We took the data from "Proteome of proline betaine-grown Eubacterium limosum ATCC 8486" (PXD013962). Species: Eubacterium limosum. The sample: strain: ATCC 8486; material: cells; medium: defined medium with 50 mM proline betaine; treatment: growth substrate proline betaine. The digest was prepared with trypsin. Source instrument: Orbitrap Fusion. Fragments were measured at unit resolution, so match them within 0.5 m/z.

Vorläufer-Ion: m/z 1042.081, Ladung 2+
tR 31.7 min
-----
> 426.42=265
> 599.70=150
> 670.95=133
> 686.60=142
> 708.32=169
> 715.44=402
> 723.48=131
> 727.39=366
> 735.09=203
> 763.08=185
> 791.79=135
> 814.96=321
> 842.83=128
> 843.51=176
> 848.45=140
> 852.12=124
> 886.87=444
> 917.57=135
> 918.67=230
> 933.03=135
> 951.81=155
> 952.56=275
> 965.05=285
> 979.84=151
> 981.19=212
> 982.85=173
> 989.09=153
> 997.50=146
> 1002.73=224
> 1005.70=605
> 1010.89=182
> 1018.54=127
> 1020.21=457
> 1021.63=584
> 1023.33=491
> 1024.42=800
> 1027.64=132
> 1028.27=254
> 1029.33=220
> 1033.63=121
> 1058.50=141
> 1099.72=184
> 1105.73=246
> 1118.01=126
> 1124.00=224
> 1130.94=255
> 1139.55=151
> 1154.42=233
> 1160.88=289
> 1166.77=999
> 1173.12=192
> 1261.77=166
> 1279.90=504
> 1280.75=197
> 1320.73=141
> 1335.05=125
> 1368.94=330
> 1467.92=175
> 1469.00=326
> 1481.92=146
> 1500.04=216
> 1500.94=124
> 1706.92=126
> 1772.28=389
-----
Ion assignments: {"715.44": "y6", "886.87": "y18^2+", "917.57": "b10", "1005.70": "y9-NH3", "1166.77": "y11", "1279.90": "y12", "1280.75": "y12 iso1", "1368.94": "b15", "1467.92": "b16", "1481.92": "y14-H2O", "1500.04": "y14", "1500.94": "y14 iso1", "1772.28": "y18"}
Possible identities:
1. VLVSGGAGYIGSHAVVQLLDK (90%)
Modifications: none | Theoretical neutral mass: 2082.1473 Da | Bond coverage: 6 of 20 | Protein: UDP-glucose 4-epimerase (B2M23_07310, A0AAC9QT07) | Species: Eubacterium limosum